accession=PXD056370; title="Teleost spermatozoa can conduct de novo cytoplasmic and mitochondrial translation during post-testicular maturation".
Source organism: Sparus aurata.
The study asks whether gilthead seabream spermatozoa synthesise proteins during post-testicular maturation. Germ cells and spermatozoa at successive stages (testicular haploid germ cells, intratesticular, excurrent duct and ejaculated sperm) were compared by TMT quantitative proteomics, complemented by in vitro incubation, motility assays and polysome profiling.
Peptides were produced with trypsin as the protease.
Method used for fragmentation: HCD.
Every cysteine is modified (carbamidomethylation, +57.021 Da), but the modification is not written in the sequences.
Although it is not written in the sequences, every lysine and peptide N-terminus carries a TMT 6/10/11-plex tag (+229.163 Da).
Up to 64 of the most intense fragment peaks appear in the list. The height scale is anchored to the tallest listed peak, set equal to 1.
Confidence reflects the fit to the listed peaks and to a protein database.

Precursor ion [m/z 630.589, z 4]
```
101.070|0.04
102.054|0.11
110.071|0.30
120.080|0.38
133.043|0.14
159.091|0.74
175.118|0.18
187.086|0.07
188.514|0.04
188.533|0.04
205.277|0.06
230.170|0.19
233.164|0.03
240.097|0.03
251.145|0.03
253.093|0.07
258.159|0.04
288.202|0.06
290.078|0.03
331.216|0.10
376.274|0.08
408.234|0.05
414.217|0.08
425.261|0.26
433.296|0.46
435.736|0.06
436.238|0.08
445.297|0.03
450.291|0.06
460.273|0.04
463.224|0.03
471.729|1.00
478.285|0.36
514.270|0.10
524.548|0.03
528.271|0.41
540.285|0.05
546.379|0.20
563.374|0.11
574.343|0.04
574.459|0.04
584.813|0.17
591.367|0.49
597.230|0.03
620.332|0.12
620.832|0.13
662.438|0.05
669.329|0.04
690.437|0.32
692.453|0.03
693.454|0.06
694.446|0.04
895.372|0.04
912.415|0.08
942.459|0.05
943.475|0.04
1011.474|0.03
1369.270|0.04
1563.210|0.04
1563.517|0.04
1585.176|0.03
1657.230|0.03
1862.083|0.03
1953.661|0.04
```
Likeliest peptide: VMTEHDLLAVACEQFLGK, probability 99%
Mods: only the fixed ones | Molecular formula: C106[13C]8H185N25[15N]2O32S2 | Calculated monoisotopic mass: 2518.3329 Da | Matched intensity: 50% | Organism: Sparus aurata | Precursor neutral mass: 2518.327 Da
Labelled peaks: imm(Q) = 101.070, imm(E) = 102.054, imm(H) = 110.071, imm(F) = 120.080, imm(C(cam)) = 133.043, intact tag = 230.170, int. HD = 253.093, int. CE = 290.078, y1+ = 376.274, b5++ = 414.217, y2+ = 433.296, b2+ = 460.273, b6++ = 471.729, b7++ = 528.271, y3+ = 546.379, b8++ = 584.813, b9++ = 620.332, b9++ 13C = 620.832, y4+ = 693.454, y4+ 13C = 694.446, b6+ = 942.459, b6+ 13C = 943.475